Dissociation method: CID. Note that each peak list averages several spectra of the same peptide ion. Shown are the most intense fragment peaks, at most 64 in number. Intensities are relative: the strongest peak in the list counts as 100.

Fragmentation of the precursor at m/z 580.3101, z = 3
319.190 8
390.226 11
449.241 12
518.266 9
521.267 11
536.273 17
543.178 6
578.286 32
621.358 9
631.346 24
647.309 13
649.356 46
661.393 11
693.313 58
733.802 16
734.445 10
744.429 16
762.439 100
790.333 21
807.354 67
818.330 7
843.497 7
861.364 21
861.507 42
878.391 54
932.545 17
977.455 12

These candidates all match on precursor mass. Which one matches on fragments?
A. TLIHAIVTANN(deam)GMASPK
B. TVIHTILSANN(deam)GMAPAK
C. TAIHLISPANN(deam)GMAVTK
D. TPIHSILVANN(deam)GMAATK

Option D. Number of matched b and y ions: 0 for A, 0 for B, 0 for C and 14 for D.

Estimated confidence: high, 99%
Peak annotations: y3 = 319.19, y4 = 390.23, b4 = 449.24, b5-H2O = 518.27, y5 = 521.27, b5 = 536.27, y6 = 578.29, a6 = 621.36, b6-H2O = 631.35, b6 = 649.36, int PIHSIL = 661.39, y7 = 693.31, a7 = 734.45, b7-H2O = 744.43, b7 = 762.44, y8-NH3 = 790.33, y8 = 807.35, b8-H2O = 843.50, y9-NH3 = 861.36, b8 = 861.51, y9 = 878.39, b9 = 932.55, y10 = 977.46